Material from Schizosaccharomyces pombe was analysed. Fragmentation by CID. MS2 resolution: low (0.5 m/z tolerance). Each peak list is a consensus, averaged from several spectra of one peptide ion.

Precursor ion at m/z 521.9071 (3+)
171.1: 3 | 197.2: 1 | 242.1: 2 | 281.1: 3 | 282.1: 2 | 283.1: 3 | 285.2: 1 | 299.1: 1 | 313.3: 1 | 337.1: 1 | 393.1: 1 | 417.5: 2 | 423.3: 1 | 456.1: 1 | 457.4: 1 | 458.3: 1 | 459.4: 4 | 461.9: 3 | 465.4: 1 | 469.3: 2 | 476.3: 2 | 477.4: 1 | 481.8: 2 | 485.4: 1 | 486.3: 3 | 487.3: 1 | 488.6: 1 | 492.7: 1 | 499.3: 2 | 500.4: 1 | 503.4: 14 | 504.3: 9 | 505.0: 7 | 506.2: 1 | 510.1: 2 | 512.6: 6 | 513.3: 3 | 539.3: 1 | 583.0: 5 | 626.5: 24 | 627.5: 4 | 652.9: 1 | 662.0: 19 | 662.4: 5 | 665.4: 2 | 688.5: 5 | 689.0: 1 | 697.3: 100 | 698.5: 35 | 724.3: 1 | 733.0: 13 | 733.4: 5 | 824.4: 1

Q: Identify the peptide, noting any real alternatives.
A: VAAASSDEERPEM[Oxidation]R
ID confidence: 99%

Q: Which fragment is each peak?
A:
- y9^2, 583.0
- y10^2, 626.5
- y11^2, 662.0
- y12^2, 697.3
- y13^2, 733.0
- b2, 171.1
- b6-H2O, 469.3

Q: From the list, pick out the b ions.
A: b2.

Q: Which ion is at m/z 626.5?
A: m/z 626.5 is due to y10^2, that is, the last 10 residues (SSDEERPEMR), charge 2+.

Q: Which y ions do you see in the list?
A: y9, y10, y11, y12 and y13.

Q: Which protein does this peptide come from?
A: Vacuolar protein sorting-associated protein 74 (vps74, O14205), residues 10 to 23.